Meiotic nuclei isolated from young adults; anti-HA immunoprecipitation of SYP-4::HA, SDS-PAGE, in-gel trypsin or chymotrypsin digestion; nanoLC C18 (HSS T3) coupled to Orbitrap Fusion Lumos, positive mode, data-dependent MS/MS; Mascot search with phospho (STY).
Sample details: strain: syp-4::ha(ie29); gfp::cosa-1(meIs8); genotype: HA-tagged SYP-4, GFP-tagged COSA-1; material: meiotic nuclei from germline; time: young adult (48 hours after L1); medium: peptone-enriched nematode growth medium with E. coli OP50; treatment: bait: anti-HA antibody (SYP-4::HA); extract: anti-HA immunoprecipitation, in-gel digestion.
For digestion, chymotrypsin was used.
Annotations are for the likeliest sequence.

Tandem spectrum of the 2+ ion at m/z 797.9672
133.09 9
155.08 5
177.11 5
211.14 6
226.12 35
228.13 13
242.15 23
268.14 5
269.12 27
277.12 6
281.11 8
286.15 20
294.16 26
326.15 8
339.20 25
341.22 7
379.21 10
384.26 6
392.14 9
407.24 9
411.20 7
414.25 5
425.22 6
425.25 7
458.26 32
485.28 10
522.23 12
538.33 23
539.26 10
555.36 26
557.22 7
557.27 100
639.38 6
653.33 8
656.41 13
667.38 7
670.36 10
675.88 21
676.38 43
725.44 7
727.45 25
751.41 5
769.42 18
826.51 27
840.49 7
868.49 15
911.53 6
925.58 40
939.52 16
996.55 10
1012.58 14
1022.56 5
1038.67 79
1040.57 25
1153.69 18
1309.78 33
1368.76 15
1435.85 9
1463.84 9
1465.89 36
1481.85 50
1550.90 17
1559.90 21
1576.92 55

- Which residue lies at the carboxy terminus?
  L/I, leucine or isoleucine.

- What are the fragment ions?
  555.36 → y5
656.41 → y6
727.45 → y7
826.51 → y8
925.58 → y9
1038.67 → y10
1153.69 → y11
1309.78 → y13
1465.89 → y14
286.15 → b2
557.27 → b5
670.36 → b6
769.42 → b7
868.49 → b8
939.52 → b9
1040.57 → b10
675.88 → b13^2
1463.84 → b14
384.26 → y3-NH3
538.33 → y5-NH3
639.38 → y6-NH3
268.14 → b2-H2O
269.12 → b2-NH3
326.15 → b3-NH3
425.22 → b4-NH3
539.26 → b5-H2O
653.33 → b6-NH3
751.41 → b7-H2O
1022.56 → b10-H2O
840.49 → a8
911.53 → a9
1012.58 → a10
1435.85 → a14
155.08 → internal PG

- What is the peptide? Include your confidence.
  ERGVDIVVATPGRLL - 99%

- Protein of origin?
  RNA helicase (ddx-17, Q9XUW5), residues 250 to 264.

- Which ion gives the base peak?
  Assignment for m/z 557.27: b5, i.e. the first 5 residues (ERGVD), charge 1+.

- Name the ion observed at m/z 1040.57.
  At m/z 1040.57: b10, corresponding to the first 10 residues (ERGVDIVVAT), charge 1+.